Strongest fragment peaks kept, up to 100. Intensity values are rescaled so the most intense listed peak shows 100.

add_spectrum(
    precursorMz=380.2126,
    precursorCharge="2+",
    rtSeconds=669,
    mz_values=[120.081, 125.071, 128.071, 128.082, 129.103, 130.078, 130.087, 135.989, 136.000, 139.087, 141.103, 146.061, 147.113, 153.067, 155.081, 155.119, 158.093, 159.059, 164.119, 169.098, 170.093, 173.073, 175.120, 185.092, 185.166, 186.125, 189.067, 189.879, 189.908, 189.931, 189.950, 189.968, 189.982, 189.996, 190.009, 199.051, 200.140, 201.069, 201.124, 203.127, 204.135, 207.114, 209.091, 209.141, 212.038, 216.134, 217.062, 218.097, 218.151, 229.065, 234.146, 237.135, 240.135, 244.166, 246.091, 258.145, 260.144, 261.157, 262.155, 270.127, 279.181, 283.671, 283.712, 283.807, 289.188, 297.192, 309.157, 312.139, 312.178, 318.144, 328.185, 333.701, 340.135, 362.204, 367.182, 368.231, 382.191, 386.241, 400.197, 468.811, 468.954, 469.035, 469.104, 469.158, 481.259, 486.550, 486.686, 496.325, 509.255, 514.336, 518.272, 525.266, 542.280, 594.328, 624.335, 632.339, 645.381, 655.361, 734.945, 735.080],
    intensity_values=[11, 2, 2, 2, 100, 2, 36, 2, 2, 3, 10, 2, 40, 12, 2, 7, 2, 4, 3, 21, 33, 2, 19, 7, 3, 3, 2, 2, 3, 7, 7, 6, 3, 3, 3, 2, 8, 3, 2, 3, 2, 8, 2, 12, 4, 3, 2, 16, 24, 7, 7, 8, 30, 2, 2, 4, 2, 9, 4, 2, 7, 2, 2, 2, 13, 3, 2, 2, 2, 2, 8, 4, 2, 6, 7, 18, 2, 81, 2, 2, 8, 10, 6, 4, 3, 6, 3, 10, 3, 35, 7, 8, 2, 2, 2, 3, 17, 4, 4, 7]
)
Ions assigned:
  147.113 y1
  218.151 y2
  289.188 y3
  386.241 y4
  514.336 y5
  645.381 y6
  246.091 b2
  542.280 b5
  129.103 y1-H2O
  130.087 y1-NH3
  200.140 y2-H2O
  201.124 y2-NH3
  368.231 y4-H2O
  229.065 b2-NH3
  218.097 a2
  240.135 PAA internal
  297.192 KPA internal
Potential peptides:
#1 NMKPAAK (confidence 99%)
Modified residues: none
Formula: C32H58N10O9S
Theoretical neutral mass: 758.4109 Da
Share of listed intensity explained: 51%
From protein: Telomere-associated protein RIF1 (RIF1, Q5UIP0)
Species: Homo sapiens

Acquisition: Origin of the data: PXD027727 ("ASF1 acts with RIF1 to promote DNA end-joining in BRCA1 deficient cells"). Taxon: Homo sapiens. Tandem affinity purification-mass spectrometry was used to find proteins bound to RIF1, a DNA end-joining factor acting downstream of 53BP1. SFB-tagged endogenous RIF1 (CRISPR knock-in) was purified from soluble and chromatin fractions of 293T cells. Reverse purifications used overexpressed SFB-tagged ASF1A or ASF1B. Experimental condition: strain: HEK293T; material: cells; genotype: SFB tag knock-in at endogenous RIF1 N-terminus; treatment: bait: SFB-RIF1; extract: chromatin fraction, tandem affinity purification. The digestion used trypsin. Measured on Q Exactive HF (HCD).